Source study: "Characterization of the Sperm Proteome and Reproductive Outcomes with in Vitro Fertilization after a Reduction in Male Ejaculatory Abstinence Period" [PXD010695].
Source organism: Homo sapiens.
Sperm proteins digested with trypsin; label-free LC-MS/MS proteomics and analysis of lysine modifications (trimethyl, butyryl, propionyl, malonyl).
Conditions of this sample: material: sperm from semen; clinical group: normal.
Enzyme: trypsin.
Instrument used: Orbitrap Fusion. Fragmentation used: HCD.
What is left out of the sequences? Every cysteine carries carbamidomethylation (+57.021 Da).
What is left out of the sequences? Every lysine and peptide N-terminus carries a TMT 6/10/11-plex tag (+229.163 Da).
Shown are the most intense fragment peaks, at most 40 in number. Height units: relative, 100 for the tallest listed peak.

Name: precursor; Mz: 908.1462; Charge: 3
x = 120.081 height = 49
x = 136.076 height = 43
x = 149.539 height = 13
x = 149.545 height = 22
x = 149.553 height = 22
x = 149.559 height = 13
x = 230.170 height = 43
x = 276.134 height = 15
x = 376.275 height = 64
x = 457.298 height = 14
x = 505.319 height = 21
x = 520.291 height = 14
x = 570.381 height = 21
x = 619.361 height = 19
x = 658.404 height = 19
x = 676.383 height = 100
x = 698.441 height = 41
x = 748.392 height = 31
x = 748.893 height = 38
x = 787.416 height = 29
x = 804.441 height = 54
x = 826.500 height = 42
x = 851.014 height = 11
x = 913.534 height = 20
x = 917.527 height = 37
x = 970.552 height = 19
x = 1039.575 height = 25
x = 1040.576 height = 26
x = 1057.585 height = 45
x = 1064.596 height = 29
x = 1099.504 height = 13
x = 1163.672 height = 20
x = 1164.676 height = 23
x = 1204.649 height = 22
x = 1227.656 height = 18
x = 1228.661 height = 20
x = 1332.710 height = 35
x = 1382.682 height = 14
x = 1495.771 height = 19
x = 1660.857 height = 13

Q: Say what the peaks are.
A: 120.08 = Imm-F, 136.08 = Imm-Y, 230.17 = cleaved tag, 276.13 = internal-FQ, 376.28 = y1, 457.30 = b2, 505.32 = y2, 570.38 = b3, 619.36 = y3, 676.38 = y4, 698.44 = b4, 787.42 = y5-NH3, 804.44 = y5, 826.50 = b5, 913.53 = b6, 917.53 = y6, 970.55 = b7, 1039.58 = b8-H2O, 1040.58 = b8-H2O isotope, 1057.59 = b8, 1064.60 = y7, 1204.65 = b9, 1227.66 = y8, 1228.66 = y8 isotope, 1332.71 = b10, 1495.77 = b11

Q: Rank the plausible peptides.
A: LNLQQSGSFQYYFLQGNEK
Posterior probability: 0.99

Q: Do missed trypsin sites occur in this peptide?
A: None present.

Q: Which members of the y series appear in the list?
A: y1, y2, y3, y4, y5, y6, y7 and y8.